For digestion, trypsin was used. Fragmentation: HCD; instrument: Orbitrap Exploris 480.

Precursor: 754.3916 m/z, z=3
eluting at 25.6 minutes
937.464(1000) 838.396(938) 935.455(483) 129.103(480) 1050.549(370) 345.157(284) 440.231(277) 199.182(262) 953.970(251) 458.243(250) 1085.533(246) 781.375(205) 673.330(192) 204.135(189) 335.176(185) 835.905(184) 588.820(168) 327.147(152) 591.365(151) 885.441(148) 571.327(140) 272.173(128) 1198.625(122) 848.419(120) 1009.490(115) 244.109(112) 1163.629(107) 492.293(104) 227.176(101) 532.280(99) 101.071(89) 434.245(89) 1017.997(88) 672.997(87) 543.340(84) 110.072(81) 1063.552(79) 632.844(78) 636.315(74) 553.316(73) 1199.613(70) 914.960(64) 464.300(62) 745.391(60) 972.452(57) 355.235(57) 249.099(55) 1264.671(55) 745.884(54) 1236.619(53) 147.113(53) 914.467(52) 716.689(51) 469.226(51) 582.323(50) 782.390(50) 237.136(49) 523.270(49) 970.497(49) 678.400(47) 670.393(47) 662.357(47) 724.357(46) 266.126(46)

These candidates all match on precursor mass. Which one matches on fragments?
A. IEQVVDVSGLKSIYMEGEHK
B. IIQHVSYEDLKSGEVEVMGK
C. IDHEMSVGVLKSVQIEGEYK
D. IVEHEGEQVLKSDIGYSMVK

B, peptide IIQHVSYEDLKSGEVEVMGK. For the b and y ions, the match counts are 1 for A, 23 for B, 1 for C and 1 for D.

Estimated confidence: secure, 99%
Fragment assignments: [(101.07, "immonium Q"), (110.07, "immonium H"), (129.10, "y1-H2O"), (147.11, "y1"), (199.18, "a2"), (204.14, "y2"), (227.18, "b2"), (335.18, "y3"), (355.24, "b3"), (434.25, "y4"), (464.30, "a4"), (492.29, "b4"), (523.27, "y10-H2O(2+)"), (532.28, "y10(2+)"), (588.82, "y11(2+)"), (591.37, "b5"), (636.32, "y17(3+)"), (662.36, "y6"), (678.40, "b6"), (835.91, "y15(2+)"), (848.42, "y8"), (885.44, "y16(2+)"), (914.47, "b16(2+)"), (935.46, "y9"), (953.97, "y17(2+)"), (970.50, "b8"), (1009.49, "y18-NH3(2+)"), (1018.00, "y18(2+)"), (1063.55, "y10"), (1085.53, "b9"), (1198.63, "b10")]
Likely co-fragmented peptide: GWTLIVGGNSGGHPR, 2+, precursor 754.40. Ions: b2 244.11, y2 272.17, b3 345.16, b4 458.24, b5 571.33, b6 670.39, y8 781.38, y9 838.40, y10 937.46, y11 1050.55, y12 1163.63, b13 1236.62